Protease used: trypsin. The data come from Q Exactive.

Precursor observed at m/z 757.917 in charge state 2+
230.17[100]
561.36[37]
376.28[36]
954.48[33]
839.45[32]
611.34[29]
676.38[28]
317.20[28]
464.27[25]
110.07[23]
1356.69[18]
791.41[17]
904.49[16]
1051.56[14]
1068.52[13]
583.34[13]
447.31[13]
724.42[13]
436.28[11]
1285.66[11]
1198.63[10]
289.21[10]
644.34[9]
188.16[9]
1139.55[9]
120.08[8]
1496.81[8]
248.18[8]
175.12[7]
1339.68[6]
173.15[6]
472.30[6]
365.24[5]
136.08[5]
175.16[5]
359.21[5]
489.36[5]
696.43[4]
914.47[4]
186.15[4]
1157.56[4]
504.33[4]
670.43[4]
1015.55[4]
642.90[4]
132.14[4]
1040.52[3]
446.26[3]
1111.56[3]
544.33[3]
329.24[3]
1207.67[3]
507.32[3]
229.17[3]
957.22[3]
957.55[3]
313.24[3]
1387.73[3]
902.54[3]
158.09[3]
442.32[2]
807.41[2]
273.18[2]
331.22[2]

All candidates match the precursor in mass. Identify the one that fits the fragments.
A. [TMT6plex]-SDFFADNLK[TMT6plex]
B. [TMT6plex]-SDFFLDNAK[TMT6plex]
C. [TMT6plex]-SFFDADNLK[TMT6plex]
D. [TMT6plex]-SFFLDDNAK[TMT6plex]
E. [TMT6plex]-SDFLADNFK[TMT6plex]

Choice D ([TMT6plex]-SFFLDDNAK[TMT6plex]). Matched fragment ions of the b and y series: 5 for A, 10 for B, 9 for C, 16 for D and 4 for E.

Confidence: confident
What each peak is: 376.28 (y1); 447.31 (y2); 561.36 (y3); 676.38 (y4); 791.41 (y5); 904.49 (y6); 1051.56 (y7); 1198.63 (y8); 317.20 (b1); 464.27 (b2); 611.34 (b3); 724.42 (b4); 839.45 (b5); 954.48 (b6); 1068.52 (b7); 1139.55 (b8); 544.33 (y3-17); 446.26 (b2-18); 289.21 (a1); 436.28 (a2); 583.34 (a3); 696.43 (a4); 1040.52 (a7); 1111.56 (a8); 120.08 (imm(F)); 230.17 (whole tag)